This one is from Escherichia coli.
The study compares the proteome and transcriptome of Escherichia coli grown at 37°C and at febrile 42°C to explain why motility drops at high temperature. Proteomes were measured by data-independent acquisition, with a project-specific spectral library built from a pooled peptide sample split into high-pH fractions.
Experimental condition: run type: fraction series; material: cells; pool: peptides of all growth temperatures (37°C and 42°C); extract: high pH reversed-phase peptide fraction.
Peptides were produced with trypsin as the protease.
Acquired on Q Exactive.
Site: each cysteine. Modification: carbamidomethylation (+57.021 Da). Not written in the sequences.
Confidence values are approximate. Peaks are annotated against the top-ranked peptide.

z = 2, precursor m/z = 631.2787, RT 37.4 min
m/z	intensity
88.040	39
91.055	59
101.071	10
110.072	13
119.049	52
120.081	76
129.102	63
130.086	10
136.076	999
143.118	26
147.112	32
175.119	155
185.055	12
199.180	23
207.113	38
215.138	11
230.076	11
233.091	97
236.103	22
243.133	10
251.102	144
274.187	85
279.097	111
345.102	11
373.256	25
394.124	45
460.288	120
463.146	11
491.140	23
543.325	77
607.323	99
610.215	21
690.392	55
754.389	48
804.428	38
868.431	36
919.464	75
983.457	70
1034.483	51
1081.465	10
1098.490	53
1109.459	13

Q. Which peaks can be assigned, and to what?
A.
- imm(D), 88.040
- imm(F), 120.081
- imm(Y), 136.076
- y(1), 175.119
- internal DN, 230.076
- a(2), 251.102
- y(2), 274.187
- b(2), 279.097
- internal DDN, 345.102
- y(3), 373.256
- b(3), 394.124
- y(4), 460.288
- b(4)-17, 491.140
- y(5)-64, 543.325
- y(5), 607.323
- y(6)-64, 690.392
- y(6), 754.389
- y(7), 868.431
- y(8)-64, 919.464
- y(8), 983.457
- y(9)-64, 1034.483
- y(9)-17, 1081.465
- y(9), 1098.490

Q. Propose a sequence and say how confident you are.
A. YDDNFM[Oxidation]SVVR
Certainty: firm

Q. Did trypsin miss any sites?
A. None present.